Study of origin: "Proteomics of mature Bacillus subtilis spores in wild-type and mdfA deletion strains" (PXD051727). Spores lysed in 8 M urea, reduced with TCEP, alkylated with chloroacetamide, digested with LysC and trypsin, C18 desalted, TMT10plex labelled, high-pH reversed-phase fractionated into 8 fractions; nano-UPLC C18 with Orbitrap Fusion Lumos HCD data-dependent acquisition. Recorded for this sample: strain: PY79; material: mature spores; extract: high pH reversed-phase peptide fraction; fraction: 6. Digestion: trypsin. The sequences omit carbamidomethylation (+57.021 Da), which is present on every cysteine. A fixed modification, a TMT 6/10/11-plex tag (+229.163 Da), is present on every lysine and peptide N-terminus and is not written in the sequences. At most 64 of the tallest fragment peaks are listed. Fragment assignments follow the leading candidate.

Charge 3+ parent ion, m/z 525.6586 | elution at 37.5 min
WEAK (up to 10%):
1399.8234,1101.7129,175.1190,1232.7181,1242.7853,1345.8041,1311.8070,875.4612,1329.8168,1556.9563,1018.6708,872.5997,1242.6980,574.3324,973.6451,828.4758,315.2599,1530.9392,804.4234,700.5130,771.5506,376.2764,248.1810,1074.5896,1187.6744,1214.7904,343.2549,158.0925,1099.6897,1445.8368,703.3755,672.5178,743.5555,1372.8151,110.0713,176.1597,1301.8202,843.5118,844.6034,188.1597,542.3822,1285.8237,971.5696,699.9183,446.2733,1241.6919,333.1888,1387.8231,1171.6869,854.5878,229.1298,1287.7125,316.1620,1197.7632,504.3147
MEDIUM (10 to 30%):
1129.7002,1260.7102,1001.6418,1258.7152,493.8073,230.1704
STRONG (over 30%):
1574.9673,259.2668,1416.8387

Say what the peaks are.
  158.0925 y1-NH3
  175.1190 y1
  229.1298 y2-NH3
  230.1704 tag ion
  315.2599 a1
  316.1620 y3-NH3
  333.1888 y3
  343.2549 b1
  446.2733 y4
  574.3324 y5
  672.5178 a2
  700.5130 b2
  703.3755 y6
  743.5555 a3
  771.5506 b3
  804.4234 y7
  844.6034 a4
  854.5878 b4-H2O
  872.5997 b4
  875.4612 y8
  973.6451 a5
  1001.6418 b5
  1101.7129 a6
  1129.7002 b6
  1214.7904 a7
  1232.7181 y9
  1242.7853 b7
  1301.8202 a8
  1311.8070 b8-H2O
  1329.8168 b8
  1574.9673 p

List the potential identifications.
1. LKATEQLSAR, 0.99

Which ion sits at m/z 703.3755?
The signal at m/z 703.3755 is annotated y6: the last 6 residues (EQLSAR), charge 1+.

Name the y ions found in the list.
y1, y3, y4, y5, y6, y7, y8 and y9.

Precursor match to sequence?
-1.1 ppm, based on a calculated m/z of 525.6592.

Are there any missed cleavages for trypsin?
The enzyme failed to cut after K2, giving a count of 1.